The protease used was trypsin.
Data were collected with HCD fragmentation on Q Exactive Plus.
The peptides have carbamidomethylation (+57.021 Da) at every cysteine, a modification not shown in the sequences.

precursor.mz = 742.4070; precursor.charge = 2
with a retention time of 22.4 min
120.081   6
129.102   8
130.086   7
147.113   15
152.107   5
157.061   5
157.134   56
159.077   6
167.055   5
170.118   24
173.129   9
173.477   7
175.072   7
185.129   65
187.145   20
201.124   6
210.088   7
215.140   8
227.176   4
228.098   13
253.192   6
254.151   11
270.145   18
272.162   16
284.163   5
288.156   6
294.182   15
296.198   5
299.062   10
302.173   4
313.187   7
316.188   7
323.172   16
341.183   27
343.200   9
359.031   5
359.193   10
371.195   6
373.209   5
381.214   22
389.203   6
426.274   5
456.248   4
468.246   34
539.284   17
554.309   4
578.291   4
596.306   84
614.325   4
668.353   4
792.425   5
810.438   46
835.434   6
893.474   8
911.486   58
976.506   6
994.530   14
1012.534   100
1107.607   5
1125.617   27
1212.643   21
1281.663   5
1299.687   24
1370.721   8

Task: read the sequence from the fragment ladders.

The precursor sits at m/z 742.4070 with charge 2+, so the neutral mass is 1482.799 Da.

Here is the y series, read from the C-terminus and starting from water plus a proton (19.018):
y1 147.113: +128.095 = K
y2 294.182: +147.069 = F
y3 381.214: +87.032 = S
y4 468.246: +87.032 = S
y5 539.284: +71.038 = A
y6 596.306: +57.022 = G
y? 810.438: +214.132 = a gap (could be L/I + T, in either order)
y? 911.486: +101.048 = T
y? 1012.534: +101.048 = T
y? 1125.617: +113.083 = L/I
y? 1212.643: +87.026 = S
y? 1299.687: +87.044 = S
y? 1370.721: +71.034 = A
Step from the final y ion to the whole peptide (MH+): 113.09 = L/I

Stepping through the b ions from the N-terminus, beginning from a proton (1.007):
b2 185.129: +184.122 = a gap (could be A + L/I, in either order)
b3 272.162: +87.033 = S
b4 359.193: +87.031 = S

Result: LASSLTT{214.132}GASSFK, incomplete where a mass is shown. L is written for L/I.

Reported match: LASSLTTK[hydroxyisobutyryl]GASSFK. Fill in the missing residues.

K[hydroxyisobutyryl] accounts for the 214.132 gap (calc. 214.132).
Peptide mass: 1482.793 Da (calculated).

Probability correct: 0.90
Peaks accounted for:
120.081  immonium F
129.102  y1-H2O
130.086  y1-NH3
147.113  y1
157.061  SS-H2O internal
157.134  a2
159.077  AS internal
173.129  SL-CO internal
175.072  SS internal
185.129  b2
187.145  LT-CO internal
201.124  SL internal
215.140  LT internal
254.151  b3-H2O
270.145  SSL-H2O internal
272.162  b3
284.163  SLT-H2O internal
288.156  SSL internal
294.182  y2
302.173  SLT internal
316.188  TK[hydroxyisobutyryl] internal
341.183  b4-H2O
343.200  K[hydroxyisobutyryl]GA internal
359.193  b4
373.209  TK[hydroxyisobutyryl]G internal
381.214  y3
389.203  SSLT internal
456.248  y8 2+
468.246  y4
539.284  y5
554.309  y10-H2O 2+
578.291  y6-H2O
596.306  y6
792.425  y7-H2O
810.438  y7
893.474  y8-H2O
911.486  y8
994.530  y9-H2O
1012.534  y9
1107.607  y10-H2O
1125.617  y10
1212.643  y11
1281.663  y12-H2O
1299.687  y12
1370.721  y13